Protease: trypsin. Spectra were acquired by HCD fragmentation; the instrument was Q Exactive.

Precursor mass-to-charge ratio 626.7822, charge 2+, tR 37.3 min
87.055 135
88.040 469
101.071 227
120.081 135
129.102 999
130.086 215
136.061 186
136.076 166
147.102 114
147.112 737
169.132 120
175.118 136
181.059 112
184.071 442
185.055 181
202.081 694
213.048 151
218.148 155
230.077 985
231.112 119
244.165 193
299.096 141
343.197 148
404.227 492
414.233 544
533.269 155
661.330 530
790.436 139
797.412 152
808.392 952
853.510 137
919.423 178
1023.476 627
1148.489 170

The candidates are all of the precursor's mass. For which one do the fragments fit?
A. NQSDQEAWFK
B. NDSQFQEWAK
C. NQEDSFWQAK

Option B. Matching the b and y ions to the spectrum gives 2 for A, 8 for B and 2 for C.

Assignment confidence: 0.99
What each peak is:
m/z 87.055: a1
m/z 88.040: immonium D
m/z 101.071: immonium Q
m/z 120.081: immonium F
m/z 129.102: y1-H2O
m/z 130.086: y1-NH3
m/z 147.112: y1
m/z 202.081: a2
m/z 213.048: b2-NH3
m/z 218.148: y2
m/z 230.077: b2
m/z 299.096: b3-H2O
m/z 404.227: y3
m/z 533.269: y4
m/z 661.330: y5
m/z 808.392: y6
m/z 919.423: y7-NH3
m/z 1023.476: y8